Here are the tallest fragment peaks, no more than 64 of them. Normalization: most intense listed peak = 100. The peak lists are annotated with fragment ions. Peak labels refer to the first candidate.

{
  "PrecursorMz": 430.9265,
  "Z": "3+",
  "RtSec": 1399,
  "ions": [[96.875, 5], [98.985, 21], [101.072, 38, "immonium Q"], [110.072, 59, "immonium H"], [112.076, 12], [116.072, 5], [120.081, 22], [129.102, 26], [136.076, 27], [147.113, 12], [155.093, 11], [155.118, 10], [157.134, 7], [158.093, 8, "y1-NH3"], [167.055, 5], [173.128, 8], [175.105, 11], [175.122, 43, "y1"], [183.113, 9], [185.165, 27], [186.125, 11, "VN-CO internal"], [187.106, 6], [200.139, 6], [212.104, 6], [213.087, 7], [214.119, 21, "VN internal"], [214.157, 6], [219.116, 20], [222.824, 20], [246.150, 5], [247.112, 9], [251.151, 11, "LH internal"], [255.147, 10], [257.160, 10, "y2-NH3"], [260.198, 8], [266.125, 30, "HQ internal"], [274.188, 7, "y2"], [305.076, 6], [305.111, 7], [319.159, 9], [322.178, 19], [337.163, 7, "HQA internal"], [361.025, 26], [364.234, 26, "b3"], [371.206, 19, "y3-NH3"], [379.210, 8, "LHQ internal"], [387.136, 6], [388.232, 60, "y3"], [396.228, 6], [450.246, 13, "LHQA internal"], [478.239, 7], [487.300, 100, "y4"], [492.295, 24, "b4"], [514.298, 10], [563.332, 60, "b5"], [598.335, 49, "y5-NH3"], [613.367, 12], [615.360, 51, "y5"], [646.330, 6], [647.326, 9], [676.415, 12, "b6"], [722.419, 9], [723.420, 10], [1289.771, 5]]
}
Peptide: LLHQALQVNVR
Match confidence: almost certain, 99%
Formula: C57H99N19O15
Theoretical neutral mass: 1289.7568 Da
Precursor mass error: +0.7 ppm
Matched intensity: 59%
Cleavages seen: 8 of 10
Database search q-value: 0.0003
Protein match: Metallo-beta-lactamase domain-containing protein (SMACR_09137, A0A8S8ZGH2)
Protein positions: 285-295
Species: Sordaria macrospora
Neutral mass: 1289.758 Da
Order not fixed by the main ion series: L1-H3

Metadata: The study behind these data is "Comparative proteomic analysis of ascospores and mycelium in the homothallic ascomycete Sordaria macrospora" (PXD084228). The sample was prepared from Sordaria macrospora. Sample conditions: genotype: wild type; medium: SWG medium. Proteolytic enzyme: trypsin. The fragmentation method was HCD, and the measurements were made on Q Exactive HF.